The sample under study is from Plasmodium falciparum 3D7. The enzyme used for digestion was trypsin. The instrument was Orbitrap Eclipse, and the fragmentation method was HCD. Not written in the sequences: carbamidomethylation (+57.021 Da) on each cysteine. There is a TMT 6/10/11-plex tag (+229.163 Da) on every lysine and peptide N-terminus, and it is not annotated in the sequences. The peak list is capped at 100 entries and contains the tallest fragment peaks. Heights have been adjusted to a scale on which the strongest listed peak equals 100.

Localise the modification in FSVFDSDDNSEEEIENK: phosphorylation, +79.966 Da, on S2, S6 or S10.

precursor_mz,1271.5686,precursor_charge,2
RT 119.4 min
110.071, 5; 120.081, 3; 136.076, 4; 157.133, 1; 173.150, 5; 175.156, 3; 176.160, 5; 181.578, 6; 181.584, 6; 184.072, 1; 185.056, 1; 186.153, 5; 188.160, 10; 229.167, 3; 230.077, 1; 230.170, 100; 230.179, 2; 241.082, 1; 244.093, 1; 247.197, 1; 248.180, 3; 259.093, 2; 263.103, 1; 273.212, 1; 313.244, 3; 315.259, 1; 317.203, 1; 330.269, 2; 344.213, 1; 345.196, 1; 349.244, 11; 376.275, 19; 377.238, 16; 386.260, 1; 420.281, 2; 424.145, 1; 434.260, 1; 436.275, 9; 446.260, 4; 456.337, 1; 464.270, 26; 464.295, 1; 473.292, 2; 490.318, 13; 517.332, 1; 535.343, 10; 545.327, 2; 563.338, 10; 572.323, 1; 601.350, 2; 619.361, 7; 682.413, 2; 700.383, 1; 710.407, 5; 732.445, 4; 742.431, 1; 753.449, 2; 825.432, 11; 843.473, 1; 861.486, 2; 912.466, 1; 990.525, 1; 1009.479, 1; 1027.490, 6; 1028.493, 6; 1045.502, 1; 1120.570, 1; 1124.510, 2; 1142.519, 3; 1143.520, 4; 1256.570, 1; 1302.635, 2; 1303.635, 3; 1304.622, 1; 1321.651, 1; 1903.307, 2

With the modification at S10, the peptide reads FSVFDSDDNS[Phospho]EEEIENK. Modification at S10 explains b6 at 912.466, b7 at 1027.490 and b8 at 1142.519; modification at S6 does not. S10, not S2, is consistent with b2 at 464.270, b3 at 563.338 and b5 at 825.432.

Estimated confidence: firm, 99%
Identified fragments:
ion	m/z
intact tag	230.170
b2	464.270
y1	376.275
b1	377.238
y2	490.318
b5	825.432
a1	349.244
b3	563.338
a3	535.343
a2	436.275
y3	619.361
b7 13C	1028.493
b7	1027.490
b4	710.407
b8 13C	1143.520
y4	732.445
b2-H2O	446.260
b8	1142.519
y9-H3PO4 13C	1303.635
Imm-F	120.081
b3-H2O	545.327
a4	682.413
y5	861.486
y9-H3PO4	1302.635
y2-NH3	473.292
y3-H2O	601.350
internal EE	259.093
b8-H2O	1124.510
y6	990.525
b7-H2O	1009.479
internal EE-H2O	241.082
internal FD	263.103
internal EN	244.093
b6	912.466
b9	1256.570
y5-H2O	843.473
internal DN	230.077